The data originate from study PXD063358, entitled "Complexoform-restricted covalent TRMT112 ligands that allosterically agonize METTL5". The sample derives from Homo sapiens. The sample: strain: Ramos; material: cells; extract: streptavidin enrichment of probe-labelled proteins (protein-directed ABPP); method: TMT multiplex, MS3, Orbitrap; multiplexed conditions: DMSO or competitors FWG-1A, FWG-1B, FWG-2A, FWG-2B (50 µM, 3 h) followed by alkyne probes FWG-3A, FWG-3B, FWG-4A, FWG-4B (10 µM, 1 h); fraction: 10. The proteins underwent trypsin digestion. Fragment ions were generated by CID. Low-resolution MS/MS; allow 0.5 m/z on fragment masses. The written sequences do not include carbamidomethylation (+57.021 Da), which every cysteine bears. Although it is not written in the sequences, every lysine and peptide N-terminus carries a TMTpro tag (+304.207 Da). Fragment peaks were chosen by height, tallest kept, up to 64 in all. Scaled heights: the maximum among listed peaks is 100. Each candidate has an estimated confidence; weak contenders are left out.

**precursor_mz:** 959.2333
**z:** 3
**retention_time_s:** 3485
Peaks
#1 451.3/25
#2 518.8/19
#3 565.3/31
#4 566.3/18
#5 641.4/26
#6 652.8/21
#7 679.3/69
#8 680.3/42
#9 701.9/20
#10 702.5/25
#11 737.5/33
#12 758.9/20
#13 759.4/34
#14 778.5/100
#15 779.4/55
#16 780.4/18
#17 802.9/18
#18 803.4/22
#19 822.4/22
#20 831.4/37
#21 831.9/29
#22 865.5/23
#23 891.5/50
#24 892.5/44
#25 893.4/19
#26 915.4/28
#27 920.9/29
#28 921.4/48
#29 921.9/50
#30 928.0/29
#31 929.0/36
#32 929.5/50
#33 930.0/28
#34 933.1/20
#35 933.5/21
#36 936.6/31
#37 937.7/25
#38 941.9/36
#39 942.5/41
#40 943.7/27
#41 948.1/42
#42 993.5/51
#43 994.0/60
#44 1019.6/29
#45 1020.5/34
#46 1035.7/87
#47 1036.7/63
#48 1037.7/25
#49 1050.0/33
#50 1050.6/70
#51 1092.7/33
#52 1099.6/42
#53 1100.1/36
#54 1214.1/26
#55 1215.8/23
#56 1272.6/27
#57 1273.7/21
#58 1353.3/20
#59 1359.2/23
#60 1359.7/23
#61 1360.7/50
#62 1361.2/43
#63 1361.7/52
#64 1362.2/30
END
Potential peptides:
1. KQAVGPGGVNSGPVQIVNNK [confident, 99%]
Mods: only the fixed ones; Elemental formula: C108[13C]21H218N30[15N]6O36; Calculated monoisotopic mass: 2874.6861 Da; Mass error: -2.8 ppm; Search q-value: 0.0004; Protein: Prostate tumor-overexpressed gene 1 protein (PTOV1, Q86YD1); Location: 237-256; Observed mass: 2874.678 Da; Residues whose order the peaks leave open: K1-Q2, P6-V9, P13-V14
Peak labels: 778.5 [y4]; 1035.7 [b4]; 679.3 [y3]; 1036.7 [b4 M+1]; 779.4 [y4 M+1]; 993.5 [b15 2+]; 929.5 [b14 2+]; 891.5 [y5]; 921.4 [y16 2+]; 1099.6 [b17 2+]; 831.4 [b12 2+]; 759.4 [b10 2+]; 1092.7 [b5]; 1050.0 [b16 2+]; 737.5 [b1 or y11 2+]; 565.3 [y2]; 936.6 [b3]; 1019.6 [y6]; 1272.6 [y9]; 451.3 [y1]; 865.5 [b2]; 1359.7 [y10]; 1215.8 [y8]; 1273.7 [y9 M+1]; 701.9 [b9 2+]; 802.9 [b11 2+]